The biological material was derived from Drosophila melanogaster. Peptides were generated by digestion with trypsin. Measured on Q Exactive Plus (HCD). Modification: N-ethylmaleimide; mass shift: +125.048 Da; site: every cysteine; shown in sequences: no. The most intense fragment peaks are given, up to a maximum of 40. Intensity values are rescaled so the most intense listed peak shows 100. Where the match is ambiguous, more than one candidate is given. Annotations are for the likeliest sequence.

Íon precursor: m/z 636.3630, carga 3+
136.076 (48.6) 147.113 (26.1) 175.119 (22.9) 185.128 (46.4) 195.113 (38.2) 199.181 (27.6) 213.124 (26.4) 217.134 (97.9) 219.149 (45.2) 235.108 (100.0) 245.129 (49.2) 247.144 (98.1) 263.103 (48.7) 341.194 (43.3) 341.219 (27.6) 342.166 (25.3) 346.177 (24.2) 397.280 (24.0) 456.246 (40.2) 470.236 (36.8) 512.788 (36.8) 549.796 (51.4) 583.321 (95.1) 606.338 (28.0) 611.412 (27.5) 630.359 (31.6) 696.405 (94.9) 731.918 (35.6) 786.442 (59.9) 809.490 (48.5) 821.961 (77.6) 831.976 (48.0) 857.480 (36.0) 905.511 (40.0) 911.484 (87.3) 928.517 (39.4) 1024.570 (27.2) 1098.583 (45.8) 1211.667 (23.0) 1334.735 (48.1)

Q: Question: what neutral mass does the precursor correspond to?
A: Neutral mass = 3 × (m/z − 1.00728) = 1906.067 Da.

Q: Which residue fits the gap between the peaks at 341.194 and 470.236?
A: The distance between the peaks is 129.042, which fits the residue mass of glutamate (E), 129.043.

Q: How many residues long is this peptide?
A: The peptide has 17 residues.

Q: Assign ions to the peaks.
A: y1 at 147.113 | y3 at 341.194 | y4 at 470.236 | y5 at 583.321 | y6 at 696.405 | y7 at 809.490 | y12 at 1334.735 | y13++ at 731.918 | y15++ at 831.976 | y16++ at 905.511 | b2 at 245.129 | b3 at 346.177 | b10 at 1098.583 | b10++ at 549.796 | b11 at 1211.667 | b11++ at 606.338 | a2 at 217.134 | precursor-H2O+++ at 630.359

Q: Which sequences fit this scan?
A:
1) PFTVKPLDAELIIEHGK, very strong, 99%